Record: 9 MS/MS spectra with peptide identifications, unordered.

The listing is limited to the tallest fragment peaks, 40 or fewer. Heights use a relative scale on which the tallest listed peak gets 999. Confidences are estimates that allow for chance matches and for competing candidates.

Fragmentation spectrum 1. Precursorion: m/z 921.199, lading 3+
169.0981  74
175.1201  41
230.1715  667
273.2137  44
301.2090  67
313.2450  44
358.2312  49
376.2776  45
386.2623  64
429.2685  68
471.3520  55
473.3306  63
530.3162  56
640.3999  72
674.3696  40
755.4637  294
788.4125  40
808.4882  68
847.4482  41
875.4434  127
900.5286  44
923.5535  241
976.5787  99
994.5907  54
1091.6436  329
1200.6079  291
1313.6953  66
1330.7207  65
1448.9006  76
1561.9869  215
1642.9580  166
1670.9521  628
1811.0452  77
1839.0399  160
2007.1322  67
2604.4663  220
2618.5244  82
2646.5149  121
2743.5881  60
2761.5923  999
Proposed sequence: (tmt)-AGATGSGGSPLDLK(tmt)PAPAPANK(tmt)P [99%]
Modifications: a TMT 6/10/11-plex tag on the N-terminus, a TMT 6/10/11-plex tag on K14 and a TMT 6/10/11-plex tag on K22
Chemical formula: C114[13C]12H208N29[15N]3O36
Bonds covered: 15 of 22
Peak assignments:
internal-PA: 169.0981
cleaved tag: 230.1715
a1+: 273.2137
b1+: 301.2090
b2+: 358.2312
b3+: 429.2685
internal-LK(tmt): 471.3520
y2+: 473.3306
b4+: 530.3162
y4-H2O+: 640.3999
b6+: 674.3696
y5+: 755.4637
b8+: 788.4125
internal-PAPANK(tmt): 808.4882
a9+: 847.4482
b9+: 875.4434
y7+: 923.5535
y8+: 994.5907
y9+: 1091.6436
b12+: 1200.6079
b13+: 1313.6953
y10+: 1448.9006
y11+: 1561.9869
a14+: 1642.9580
b14+: 1670.9521
a16+: 1811.0452
b16+: 1839.0399
b18+: 2007.1322
a22+: 2618.5244
b22+: 2646.5149
p+: 2761.5923

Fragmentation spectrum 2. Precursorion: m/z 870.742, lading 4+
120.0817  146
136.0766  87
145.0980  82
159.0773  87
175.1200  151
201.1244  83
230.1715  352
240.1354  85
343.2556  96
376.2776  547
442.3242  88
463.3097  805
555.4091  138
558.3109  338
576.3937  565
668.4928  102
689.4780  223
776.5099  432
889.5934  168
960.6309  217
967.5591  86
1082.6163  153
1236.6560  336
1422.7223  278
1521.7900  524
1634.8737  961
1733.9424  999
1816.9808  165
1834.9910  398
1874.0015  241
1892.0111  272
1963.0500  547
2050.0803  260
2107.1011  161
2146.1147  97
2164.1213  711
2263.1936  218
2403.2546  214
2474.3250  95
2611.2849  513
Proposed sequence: (tmt)-GGVDGPVRPGDGEVLVTGASGGVGTVAISLLSK(tmt) [99%]
Modifications: a TMT 6/10/11-plex tag on the N-terminus and a TMT 6/10/11-plex tag on K33
Chemical formula: C146[13C]8H261N39[15N]2O49
Bonds covered: 21 of 32
Peak assignments:
internal-TG: 159.0773
internal-VT: 201.1244
cleaved tag: 230.1715
y1+: 376.2776
y2+: 463.3097
b4+: 558.3109
y3+: 576.3937
y4+: 689.4780
y5+: 776.5099
y6+: 889.5934
y7+: 960.6309
b8+: 967.5591
b11+: 1236.6560
b13+: 1422.7223
b14+: 1521.7900
b15+: 1634.8737
b16+: 1733.9424
b17-H2O+: 1816.9808
b17+: 1834.9910
b18-H2O+: 1874.0015
b18+: 1892.0111
b19+: 1963.0500
b20+: 2050.0803
b21+: 2107.1011
b22-H2O+: 2146.1147
b22+: 2164.1213
b23+: 2263.1936
b25-H2O+: 2403.2546

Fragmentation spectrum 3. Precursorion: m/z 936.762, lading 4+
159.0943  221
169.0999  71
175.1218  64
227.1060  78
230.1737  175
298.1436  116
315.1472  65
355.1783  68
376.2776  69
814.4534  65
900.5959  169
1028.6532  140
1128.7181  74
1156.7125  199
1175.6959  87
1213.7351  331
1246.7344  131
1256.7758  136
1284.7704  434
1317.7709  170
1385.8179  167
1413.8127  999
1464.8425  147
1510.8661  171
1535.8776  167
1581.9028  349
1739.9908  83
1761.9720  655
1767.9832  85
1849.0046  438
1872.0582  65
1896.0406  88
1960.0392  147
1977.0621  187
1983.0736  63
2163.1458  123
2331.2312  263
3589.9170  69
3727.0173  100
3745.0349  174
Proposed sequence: (tmt)-AK(tmt)LEQQGAEPAWQSPEAFAATITAEQK(tmt)R [99%]
Modifications: a TMT 6/10/11-plex tag on the N-terminus, a TMT 6/10/11-plex tag on K2 and a TMT 6/10/11-plex tag on K27
Chemical formula: C158[13C]12H270N41[15N]3O50
Bonds covered: 17 of 27
Peak assignments:
Imm-W: 159.0943
y1+: 175.1218
internal-WQ: 315.1472
internal-PAW: 355.1783
b4+: 900.5959
b5+: 1028.6532
a6+: 1128.7181
b6+: 1156.7125
y8+: 1175.6959
b7+: 1213.7351
y9+: 1246.7344
a8+: 1256.7758
b8+: 1284.7704
y10+: 1317.7709
a9+: 1385.8179
b9+: 1413.8127
y11+: 1464.8425
b10+: 1510.8661
y12+: 1535.8776
b11+: 1581.9028
a12+: 1739.9908
y14+: 1761.9720
b12+: 1767.9832
y15+: 1849.0046
b13+: 1896.0406
y16-NH3+: 1960.0392
y16+: 1977.0621
b14+: 1983.0736
y17+: 2163.1458
y19+: 2331.2312

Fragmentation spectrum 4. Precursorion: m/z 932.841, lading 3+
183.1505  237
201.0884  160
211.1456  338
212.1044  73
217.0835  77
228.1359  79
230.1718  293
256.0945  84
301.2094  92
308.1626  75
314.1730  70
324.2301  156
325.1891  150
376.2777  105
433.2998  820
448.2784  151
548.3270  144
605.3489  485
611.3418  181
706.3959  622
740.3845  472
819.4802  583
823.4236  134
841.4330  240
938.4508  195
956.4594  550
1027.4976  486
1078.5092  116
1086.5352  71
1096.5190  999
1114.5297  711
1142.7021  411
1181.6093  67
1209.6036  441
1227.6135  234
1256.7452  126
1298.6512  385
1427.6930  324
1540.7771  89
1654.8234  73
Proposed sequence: (tmt)-AFYETDASLAEINPLILTGDGK(tmt) [99%]
Modifications: a TMT 6/10/11-plex tag on the N-terminus and a TMT 6/10/11-plex tag on K22
Chemical formula: C121[13C]8H204N26[15N]2O40
Bonds covered: 19 of 21
Peak assignments:
internal-PL-CO: 183.1505
internal-AE: 201.0884
internal-PL: 211.1456
internal-NP: 212.1044
internal-TD: 217.0835
internal-IN: 228.1359
cleaved tag: 230.1718
b1+: 301.2094
internal-LAE: 314.1730
internal-PLI: 324.2301
internal-INP: 325.1891
y1+: 376.2777
y2+: 433.2998
b2+: 448.2784
y3+: 548.3270
y4+: 605.3489
b3+: 611.3418
y5+: 706.3959
b4+: 740.3845
y6+: 819.4802
b5-H2O+: 823.4236
b5+: 841.4330
b6-H2O+: 938.4508
b6+: 956.4594
b7+: 1027.4976
a8+: 1086.5352
b8-H2O+: 1096.5190
b8+: 1114.5297
y9+: 1142.7021
b9-H2O+: 1209.6036
b9+: 1227.6135
y10+: 1256.7452
b10+: 1298.6512
b11+: 1427.6930
b12+: 1540.7771
b13+: 1654.8234

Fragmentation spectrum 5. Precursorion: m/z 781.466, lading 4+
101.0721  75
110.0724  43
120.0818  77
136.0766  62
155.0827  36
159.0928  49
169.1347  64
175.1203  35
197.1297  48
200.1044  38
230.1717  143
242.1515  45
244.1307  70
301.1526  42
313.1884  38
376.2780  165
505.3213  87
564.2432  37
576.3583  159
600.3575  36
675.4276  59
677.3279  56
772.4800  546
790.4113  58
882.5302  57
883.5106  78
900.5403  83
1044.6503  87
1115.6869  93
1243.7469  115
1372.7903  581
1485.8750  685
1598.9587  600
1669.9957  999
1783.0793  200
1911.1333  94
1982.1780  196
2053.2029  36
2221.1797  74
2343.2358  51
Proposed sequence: (tmt)-ALSAK(tmt)DAQELLAIQAAAVQPVAEK(tmt) [99%]
Modifications: a TMT 6/10/11-plex tag on the N-terminus, a TMT 6/10/11-plex tag on K5 and a TMT 6/10/11-plex tag on K24
Chemical formula: C131[13C]12H243N32[15N]3O41
Bonds covered: 17 of 23
Peak assignments:
Imm-Q: 101.0721
internal-PV-CO: 169.1347
internal-PV: 197.1297
internal-AQ: 200.1044
cleaved tag: 230.1717
internal-IQ: 242.1515
internal-AIQ: 313.1884
y1+: 376.2780
y2+: 505.3213
y3+: 576.3583
y4+: 675.4276
y5+: 772.4800
y6-H2O+: 882.5302
y6-NH3+: 883.5106
y6+: 900.5403
b6+: 1044.6503
b7+: 1115.6869
b8+: 1243.7469
b9+: 1372.7903
b10+: 1485.8750
b11+: 1598.9587
b12+: 1669.9957
b13+: 1783.0793
b14+: 1911.1333
b15+: 1982.1780
b16+: 2053.2029

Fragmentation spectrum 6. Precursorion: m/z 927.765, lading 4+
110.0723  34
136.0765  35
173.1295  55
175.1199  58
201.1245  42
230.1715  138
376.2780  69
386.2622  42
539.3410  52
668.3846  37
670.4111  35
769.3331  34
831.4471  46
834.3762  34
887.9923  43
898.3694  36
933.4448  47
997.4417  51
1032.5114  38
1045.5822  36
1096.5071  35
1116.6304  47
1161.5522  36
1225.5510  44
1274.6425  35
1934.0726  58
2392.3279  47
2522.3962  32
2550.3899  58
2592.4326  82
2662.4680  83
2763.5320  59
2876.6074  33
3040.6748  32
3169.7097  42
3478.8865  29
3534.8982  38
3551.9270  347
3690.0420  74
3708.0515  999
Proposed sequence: (tmt)-GVIGNIAFDEK(tmt)GDMK(tmt)EGTITLYEYK(tmt) [90%]
Modifications: a TMT 6/10/11-plex tag on the N-terminus, a TMT 6/10/11-plex tag on K11, a TMT 6/10/11-plex tag on K15 and a TMT 6/10/11-plex tag on K25
Chemical formula: C157[13C]16H275N33[15N]4O49S
Bonds covered: 11 of 24
Peak assignments:
Imm-Y: 136.0765
cleaved tag: 230.1715
y1+: 376.2780
b2+: 386.2622
y2+: 539.3410
y3+: 668.3846
b5+: 670.4111
y4+: 831.4471
b13++: 887.9923
y6+: 1045.5822
b9+: 1116.6304
y12+: 1934.0726
b16+: 2392.3279
a18+: 2522.3962
b18+: 2550.3899
y16+: 2592.4326
b22+: 3040.6748
b23+: 3169.7097
p+: 3708.0515

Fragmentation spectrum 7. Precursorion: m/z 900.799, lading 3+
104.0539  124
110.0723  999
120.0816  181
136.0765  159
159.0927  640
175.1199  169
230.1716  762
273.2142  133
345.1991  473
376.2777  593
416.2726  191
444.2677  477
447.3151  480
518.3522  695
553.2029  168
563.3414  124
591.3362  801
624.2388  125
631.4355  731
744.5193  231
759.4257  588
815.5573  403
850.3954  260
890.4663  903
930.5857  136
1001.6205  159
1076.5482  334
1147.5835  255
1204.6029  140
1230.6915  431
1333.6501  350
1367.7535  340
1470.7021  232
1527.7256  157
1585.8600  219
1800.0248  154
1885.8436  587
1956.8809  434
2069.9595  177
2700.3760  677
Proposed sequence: (tmt)-DVFPAMWAGEHGGDADAIIAAK(tmt) [99%]
Modifications: a TMT 6/10/11-plex tag on the N-terminus and a TMT 6/10/11-plex tag on K22
Chemical formula: C116[13C]8H188N28[15N]2O35S
Bonds covered: 19 of 21
Peak assignments:
Imm-M: 104.0539
Imm-H: 110.0723
Imm-F: 120.0816
Imm-W: 159.0927
cleaved tag: 230.1716
b1+: 345.1991
y1+: 376.2777
a2+: 416.2726
b2+: 444.2677
y2+: 447.3151
y3+: 518.3522
a3+: 563.3414
b3+: 591.3362
y4+: 631.4355
y5+: 744.5193
b5+: 759.4257
y6+: 815.5573
b14++: 850.3954
b6+: 890.4663
y7+: 930.5857
y8+: 1001.6205
b7+: 1076.5482
b8+: 1147.5835
b9+: 1204.6029
y11+: 1230.6915
b10+: 1333.6501
y12+: 1367.7535
b11+: 1470.7021
b12+: 1527.7256
b16+: 1885.8436
b17+: 1956.8809
b18+: 2069.9595

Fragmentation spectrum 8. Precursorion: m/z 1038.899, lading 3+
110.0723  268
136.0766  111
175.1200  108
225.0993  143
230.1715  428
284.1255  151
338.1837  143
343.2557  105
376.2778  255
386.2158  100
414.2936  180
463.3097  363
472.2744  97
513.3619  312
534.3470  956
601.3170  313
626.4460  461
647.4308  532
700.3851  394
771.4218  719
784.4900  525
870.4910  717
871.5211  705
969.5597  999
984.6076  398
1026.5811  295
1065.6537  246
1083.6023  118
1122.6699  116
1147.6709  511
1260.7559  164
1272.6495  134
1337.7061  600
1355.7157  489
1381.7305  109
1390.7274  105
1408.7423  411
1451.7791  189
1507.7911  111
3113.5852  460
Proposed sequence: (tmt)-NQEVAVVGGGNTAVEEALYLSHIASK(tmt) [99%]
Modifications: a TMT 6/10/11-plex tag on the N-terminus and a TMT 6/10/11-plex tag on K26
Chemical formula: C131[13C]8H226N34[15N]2O44
Bonds covered: 18 of 25
Peak assignments:
Imm-H: 110.0723
Imm-Y: 136.0766
internal-SH: 225.0993
cleaved tag: 230.1715
internal-LSH: 338.1837
y1+: 376.2778
y2+: 463.3097
b2+: 472.2744
y3+: 534.3470
b3+: 601.3170
y4+: 647.4308
b4+: 700.3851
b5+: 771.4218
y5+: 784.4900
b6+: 870.4910
y6+: 871.5211
b7+: 969.5597
y7+: 984.6076
b8+: 1026.5811
b9+: 1083.6023
y8+: 1147.6709
y9+: 1260.7559
b12-H2O+: 1337.7061
b12+: 1355.7157
b13-H2O+: 1408.7423

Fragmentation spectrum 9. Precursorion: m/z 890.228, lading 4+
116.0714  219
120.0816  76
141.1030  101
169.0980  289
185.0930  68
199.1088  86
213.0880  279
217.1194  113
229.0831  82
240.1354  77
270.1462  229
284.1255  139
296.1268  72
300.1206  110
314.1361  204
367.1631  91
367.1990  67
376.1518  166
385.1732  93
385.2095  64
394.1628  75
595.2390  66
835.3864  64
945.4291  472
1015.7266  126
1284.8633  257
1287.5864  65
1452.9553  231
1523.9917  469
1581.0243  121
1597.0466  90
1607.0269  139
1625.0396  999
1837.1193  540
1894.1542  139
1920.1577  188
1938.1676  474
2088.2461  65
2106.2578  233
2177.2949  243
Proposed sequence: (tmt)-K(tmt)AK(tmt)PATPAATPDTPAAPDATPDSPDTPATP [90%]
Modifications: a TMT 6/10/11-plex tag on the N-terminus, a TMT 6/10/11-plex tag on K1 and a TMT 6/10/11-plex tag on K3
Chemical formula: C148[13C]12H256N35[15N]3O52
Bonds covered: 12 of 29
Peak assignments:
y1+: 116.0714
internal-PA-CO: 141.1030
internal-PA: 169.0980
internal-SP: 185.0930
y2-H2O+: 199.1088
internal-PD: 213.0880
y2+: 217.1194
internal-PAA: 240.1354
y3-H2O+: 270.1462
internal-APD: 284.1255
internal-TPD-H2O: 296.1268
internal-PDS: 300.1206
internal-TPD: 314.1361
y4-H2O+: 367.1990
internal-ATPD: 385.1732
y4+: 385.2095
b3+: 1015.7266
b6+: 1284.8633
b8+: 1452.9553
b9+: 1523.9917
a10+: 1597.0466
b10-H2O+: 1607.0269
b10+: 1625.0396
b12+: 1837.1193
b13-H2O+: 1920.1577
b13+: 1938.1676
b15-H2O+: 2088.2461
b15+: 2106.2578
b16+: 2177.2949

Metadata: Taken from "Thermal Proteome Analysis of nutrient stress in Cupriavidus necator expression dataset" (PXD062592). Source species: Cupriavidus necator H16. Enzyme used for proteolysis: trypsin. Instrument: Q Exactive. These are deconvoluted peaks, so an ion of higher charge, the precursor included, can appear at its 1+ m/z.